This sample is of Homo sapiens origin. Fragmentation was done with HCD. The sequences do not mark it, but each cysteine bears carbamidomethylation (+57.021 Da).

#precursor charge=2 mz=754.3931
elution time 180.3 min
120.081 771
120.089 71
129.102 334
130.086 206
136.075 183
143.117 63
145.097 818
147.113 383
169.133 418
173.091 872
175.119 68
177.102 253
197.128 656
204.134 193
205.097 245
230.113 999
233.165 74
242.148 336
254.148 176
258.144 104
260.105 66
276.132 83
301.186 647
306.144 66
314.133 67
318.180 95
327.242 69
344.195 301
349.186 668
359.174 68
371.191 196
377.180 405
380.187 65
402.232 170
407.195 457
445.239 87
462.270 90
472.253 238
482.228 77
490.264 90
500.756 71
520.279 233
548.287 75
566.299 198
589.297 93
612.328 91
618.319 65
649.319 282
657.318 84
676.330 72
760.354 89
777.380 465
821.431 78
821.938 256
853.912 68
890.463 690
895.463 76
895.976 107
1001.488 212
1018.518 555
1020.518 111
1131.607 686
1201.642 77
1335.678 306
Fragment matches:
ion	m/z
b3	230.11
b2	173.09
a2	145.10
imm. F	120.08
y7	890.46
y9	1131.61
a4	349.19
y8	1018.52
y6	777.38
y3	407.20
b4	377.18
y1	147.11
LQ internal	242.15
y1-H2O	129.10
y11	1335.68
y5	649.32
GF-CO internal	177.10
GF internal	205.10
b5-H2O	472.25
y4	520.28
y8-NH3	1001.49
y1-NH3	130.09
y9^2+	566.30
IQE internal	371.19
y2-H2O	258.14
GFL internal	318.18
a5	462.27
b5	490.26
y6-NH3	760.35
AGF internal	276.13
y8-H2O^2+	500.76
b4-H2O	359.17
y6-H2O^2+	380.19
b6	618.32
Best hit: TAGFLQIQEIMEK
Posterior probability: 0.99
Mods: none; Chemical formula: C67H110N16O21S; Calculated monoisotopic mass: 1506.7752 Da; Error: -2.4 ppm; Species: Homo sapiens; Precursor neutral mass: 1506.772 Da